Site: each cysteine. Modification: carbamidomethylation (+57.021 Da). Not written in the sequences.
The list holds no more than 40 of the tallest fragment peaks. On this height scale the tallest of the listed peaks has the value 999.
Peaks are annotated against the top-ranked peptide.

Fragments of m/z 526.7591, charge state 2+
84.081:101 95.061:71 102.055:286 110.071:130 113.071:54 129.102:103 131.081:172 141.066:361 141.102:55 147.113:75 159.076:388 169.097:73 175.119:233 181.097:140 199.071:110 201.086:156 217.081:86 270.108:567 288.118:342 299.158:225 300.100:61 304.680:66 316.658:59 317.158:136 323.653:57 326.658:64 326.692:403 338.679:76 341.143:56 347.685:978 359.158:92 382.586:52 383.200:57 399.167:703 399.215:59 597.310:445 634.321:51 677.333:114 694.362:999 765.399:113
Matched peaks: 102.055 (immonium E), 110.071 (immonium H), 131.081 (a2), 141.066 (b2-H2O), 141.102 (int. AP-CO), 159.076 (b2), 169.097 (int. AP), 175.119 (y1), 199.071 (int. SE-H2O), 201.086 (int. EA), 217.081 (int. SE), 270.108 (b3-H2O), 288.118 (b3), 299.158 (y5++), 338.679 (y6-H2O++), 341.143 (b4-H2O), 347.685 (y6++), 359.158 (b4), 383.200 (y7++), 597.310 (y5), 677.333 (y6-NH3), 694.362 (y6), 765.399 (y7)
Ranking:
1. ASEAPPTSHR [0.99]
Molecular formula: C43H69N15O16
Matched intensity: 73%
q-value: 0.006
Measured neutral mass: 1051.504 Da
Residues the ladder does not order: A1-S2, P6-H9

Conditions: Peptides were produced with trypsin as the protease. Which instrument and fragmentation? Q Exactive and HCD.